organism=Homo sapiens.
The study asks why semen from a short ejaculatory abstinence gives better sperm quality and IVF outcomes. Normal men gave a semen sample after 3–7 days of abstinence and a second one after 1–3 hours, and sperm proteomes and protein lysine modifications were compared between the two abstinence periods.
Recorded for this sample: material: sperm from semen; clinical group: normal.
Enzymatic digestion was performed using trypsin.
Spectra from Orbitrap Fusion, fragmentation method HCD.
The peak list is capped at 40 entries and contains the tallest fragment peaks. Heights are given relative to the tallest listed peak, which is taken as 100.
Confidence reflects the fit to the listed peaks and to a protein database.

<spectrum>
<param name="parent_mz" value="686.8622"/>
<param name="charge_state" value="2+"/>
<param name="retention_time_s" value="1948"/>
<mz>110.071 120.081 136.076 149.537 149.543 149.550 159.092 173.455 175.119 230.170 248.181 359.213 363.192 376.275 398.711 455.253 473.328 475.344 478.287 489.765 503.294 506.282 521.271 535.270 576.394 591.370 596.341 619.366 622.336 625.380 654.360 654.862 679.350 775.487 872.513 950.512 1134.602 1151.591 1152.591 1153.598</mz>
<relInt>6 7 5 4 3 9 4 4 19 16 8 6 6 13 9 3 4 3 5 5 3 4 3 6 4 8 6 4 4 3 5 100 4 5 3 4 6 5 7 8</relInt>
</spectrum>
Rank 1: [TMT6plex]-EFIM[Oxidation]GLFDR
Estimated confidence: 98%
Monoisotopic mass: 1371.7060 Da
Mass error: +2.8 ppm
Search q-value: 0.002
Taxon: Homo sapiens
Labelled peaks: 120.081 imm F, 175.119 y1, 230.170 whole tag, 359.213 b1, 478.287 a2, 506.282 b2, 591.370 a3, 619.366 b3, 654.862 precursor-CH4SO++, 872.513 b6-CH4SO, 950.512 y8-CH4SO, 1134.602 b8-CH4SO